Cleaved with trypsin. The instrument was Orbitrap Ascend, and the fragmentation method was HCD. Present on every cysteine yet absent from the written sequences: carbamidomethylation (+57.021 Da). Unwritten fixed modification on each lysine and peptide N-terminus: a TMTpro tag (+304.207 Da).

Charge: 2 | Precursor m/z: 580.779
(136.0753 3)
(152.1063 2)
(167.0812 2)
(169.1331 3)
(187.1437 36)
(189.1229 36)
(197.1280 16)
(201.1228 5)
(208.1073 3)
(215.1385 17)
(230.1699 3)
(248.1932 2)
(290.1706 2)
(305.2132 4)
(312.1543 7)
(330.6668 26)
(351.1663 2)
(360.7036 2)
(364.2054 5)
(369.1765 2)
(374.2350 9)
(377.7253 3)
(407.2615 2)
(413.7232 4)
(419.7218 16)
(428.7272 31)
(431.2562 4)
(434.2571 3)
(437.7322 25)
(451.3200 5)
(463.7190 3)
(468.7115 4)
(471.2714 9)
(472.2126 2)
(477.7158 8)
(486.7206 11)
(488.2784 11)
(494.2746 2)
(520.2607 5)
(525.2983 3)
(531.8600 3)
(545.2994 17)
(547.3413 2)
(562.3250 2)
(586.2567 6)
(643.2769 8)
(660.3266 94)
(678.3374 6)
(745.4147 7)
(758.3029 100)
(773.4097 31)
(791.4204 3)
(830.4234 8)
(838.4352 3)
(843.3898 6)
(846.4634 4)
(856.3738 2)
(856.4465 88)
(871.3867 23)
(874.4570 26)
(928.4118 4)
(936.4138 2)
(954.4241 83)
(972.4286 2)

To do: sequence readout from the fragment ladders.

The uncharged mass of the precursor at m/z 580.779 (2+) is 1159.543 Da.

b ladder as read from the N-terminus, with a proton (1.007) as the base:
b1 472.2126: +471.2053 = S(+79.97) with the terminal +304.21
b? 586.2567: +114.0441 = a gap consistent with N, or G + G
b? 643.2769: +57.0202 = G
b? 758.3029: +115.0260 = D
b? 871.3867: +113.0838 = L/I
b? 972.4286: +101.0419 = T
(MH+ - H2O) less the final b ion: 170.11 = maybe A + V, or G + L/I; order not shown

That gives S(ph)[114.0441]GDLT[170.11]; these steps do not settle the rest. Leu and Ile weigh the same, so both are written L.

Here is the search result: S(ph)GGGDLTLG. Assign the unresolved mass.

GG weighs 114.043, for the gap of 114.0441.
LG weighs 170.106, for the gap of 170.11.
The peptide's calculated mass is 1159.545 Da.

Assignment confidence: 0.99
Annotated peaks: 758.3029 b5 | 660.3266 b5-H3PO4 | 954.4241 b7-H2O | 189.1229 y2 | 187.1437 int. LT-CO | 773.4097 b6-H3PO4 | 874.4570 b7-H3PO4 | 871.3867 b6 | 545.2994 b4-H3PO4 | 215.1385 int. LT | 197.1280 int. LT-H2O | 488.2784 b3-H3PO4 | 643.2769 b4 | 586.2567 b3 | 843.3898 a6 | 431.2562 b2-H3PO4 | 305.2132 whole tag | 290.1706 y3 | 472.2126 b1 | 972.4286 b7